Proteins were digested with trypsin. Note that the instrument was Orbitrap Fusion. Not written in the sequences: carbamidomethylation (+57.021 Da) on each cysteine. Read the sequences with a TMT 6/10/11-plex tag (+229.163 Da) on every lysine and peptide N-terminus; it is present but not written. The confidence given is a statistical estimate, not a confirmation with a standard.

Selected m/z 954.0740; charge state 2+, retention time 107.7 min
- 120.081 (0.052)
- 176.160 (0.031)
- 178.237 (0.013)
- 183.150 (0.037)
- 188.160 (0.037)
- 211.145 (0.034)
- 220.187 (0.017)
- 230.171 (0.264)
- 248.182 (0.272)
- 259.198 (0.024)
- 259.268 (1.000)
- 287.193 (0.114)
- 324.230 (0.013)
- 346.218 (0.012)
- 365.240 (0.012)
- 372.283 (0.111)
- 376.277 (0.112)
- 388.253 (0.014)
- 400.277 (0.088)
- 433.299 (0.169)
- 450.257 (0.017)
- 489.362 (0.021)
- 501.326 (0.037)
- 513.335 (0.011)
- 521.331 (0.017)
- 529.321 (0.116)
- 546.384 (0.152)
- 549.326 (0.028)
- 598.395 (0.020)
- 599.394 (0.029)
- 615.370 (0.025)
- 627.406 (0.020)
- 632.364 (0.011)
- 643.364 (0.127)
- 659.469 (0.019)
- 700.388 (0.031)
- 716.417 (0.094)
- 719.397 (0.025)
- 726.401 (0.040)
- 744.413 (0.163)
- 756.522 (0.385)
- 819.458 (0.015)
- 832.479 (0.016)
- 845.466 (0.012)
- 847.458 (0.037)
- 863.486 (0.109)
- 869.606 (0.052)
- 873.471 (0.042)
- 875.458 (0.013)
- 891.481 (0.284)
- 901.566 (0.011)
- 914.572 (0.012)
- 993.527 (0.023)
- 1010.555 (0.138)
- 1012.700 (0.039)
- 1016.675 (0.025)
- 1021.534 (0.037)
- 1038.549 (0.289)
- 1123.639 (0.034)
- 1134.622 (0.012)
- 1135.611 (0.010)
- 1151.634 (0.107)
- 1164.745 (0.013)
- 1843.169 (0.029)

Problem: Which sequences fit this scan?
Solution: GIENTFFIPILGK - confident, 99%

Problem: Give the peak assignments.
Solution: y1 (376.277), y2 (433.299), y3 (546.384), y4 (659.469), y5 (756.522), y6 (869.606), y7 (1016.675), b1 (287.193), b2 (400.277), b3 (529.321), b4 (643.364), b5 (744.413), b6 (891.481), b7 (1038.549), b8 (1151.634), b5-H2O (726.401), b6-H2O (873.471), a1 (259.198), a2 (372.283), a3 (501.326), a4 (615.370), a5 (716.417), a6 (863.486), a7 (1010.555), a8 (1123.639), internal-IP-CO (183.150), internal-IP (211.145), internal-IPI (324.230), imm. F (120.081), cleaved tag (230.171)

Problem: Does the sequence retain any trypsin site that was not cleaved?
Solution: None were missed.